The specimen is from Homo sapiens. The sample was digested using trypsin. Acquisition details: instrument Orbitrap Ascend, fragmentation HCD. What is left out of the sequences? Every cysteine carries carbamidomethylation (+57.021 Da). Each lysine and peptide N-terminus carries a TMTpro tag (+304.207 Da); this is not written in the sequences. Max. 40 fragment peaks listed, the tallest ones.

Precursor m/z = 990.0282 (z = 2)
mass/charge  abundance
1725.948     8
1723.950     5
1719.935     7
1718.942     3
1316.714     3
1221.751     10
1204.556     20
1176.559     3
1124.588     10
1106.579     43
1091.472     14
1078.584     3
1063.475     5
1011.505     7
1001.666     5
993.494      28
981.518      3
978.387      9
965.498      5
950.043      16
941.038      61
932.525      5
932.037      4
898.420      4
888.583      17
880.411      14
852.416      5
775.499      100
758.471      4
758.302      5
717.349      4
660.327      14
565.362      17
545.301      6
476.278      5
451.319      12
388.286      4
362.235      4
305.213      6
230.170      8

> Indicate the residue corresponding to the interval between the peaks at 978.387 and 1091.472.
Observed 113.085, residue mass 113.084, matched to leucine or isoleucine (L/I).

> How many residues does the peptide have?
Residues: 12.

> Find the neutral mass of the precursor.
In daltons, 1978.042, from (m/z − 1.00728) × 2.

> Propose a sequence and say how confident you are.
- GNS(ph)DGYIIPINK (high)

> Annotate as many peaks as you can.
* 451.319 = y1
* 565.362 = y2
* 775.499 = y4
* 888.583 = y5
* 1001.666 = y6
* 1221.751 = y8
* 362.235 = b1
* 476.278 = b2
* 758.302 = b4
* 978.387 = b6
* 1091.472 = b7
* 1204.556 = b8
* 758.471 = y4-17
* 545.301 = b3-98
* 660.327 = b4-98
* 717.349 = b5-98
* 880.411 = b6-98
* 993.494 = b7-98
* 1106.579 = b8-98
* 1316.714 = b10-98
* 1063.475 = a7
* 1176.559 = a8
* 941.038 = precursor-98(2+)
* 981.518 = precursor-17(2+)
* 305.213 = whole tag

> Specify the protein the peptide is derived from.
Adhesion G protein-coupled receptor L2 (ADGRL2, O95490), residues 1428 to 1439.